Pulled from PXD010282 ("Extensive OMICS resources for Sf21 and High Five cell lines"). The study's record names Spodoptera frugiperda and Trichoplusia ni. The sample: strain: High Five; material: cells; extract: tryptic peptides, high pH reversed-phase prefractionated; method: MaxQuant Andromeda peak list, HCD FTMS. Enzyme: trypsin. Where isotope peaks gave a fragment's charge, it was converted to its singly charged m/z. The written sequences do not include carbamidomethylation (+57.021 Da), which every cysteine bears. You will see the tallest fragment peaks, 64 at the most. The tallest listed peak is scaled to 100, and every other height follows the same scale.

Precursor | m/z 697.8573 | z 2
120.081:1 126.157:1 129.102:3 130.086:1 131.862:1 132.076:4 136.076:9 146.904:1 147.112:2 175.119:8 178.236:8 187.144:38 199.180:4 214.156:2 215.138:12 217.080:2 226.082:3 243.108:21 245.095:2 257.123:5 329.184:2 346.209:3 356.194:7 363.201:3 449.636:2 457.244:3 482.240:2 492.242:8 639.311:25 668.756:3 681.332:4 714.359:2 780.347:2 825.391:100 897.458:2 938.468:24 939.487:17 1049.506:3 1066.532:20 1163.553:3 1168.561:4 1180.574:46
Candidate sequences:
1) TLNQIWFETSR [firm]
Calculated mass: 1393.6990 Da; Precursor error: +0.7 ppm; Intensity explained: 78%; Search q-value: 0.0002; Measured neutral mass: 1393.700 Da; Order not shown by the fragments: T1-L2, T9-S10
Identified fragments:
120.081 Imm-F
175.119 y1+
187.144 a2+
215.138 b2+
243.108 internal NQ
329.184 b3+
356.194 internal LNQ
363.201 y3+
457.244 b4+
492.242 y4+
639.311 y5+
825.391 y6+
938.468 y7+
1049.506 y8-NH3+
1066.532 y8+
1163.553 y9-NH3+
1180.574 y9+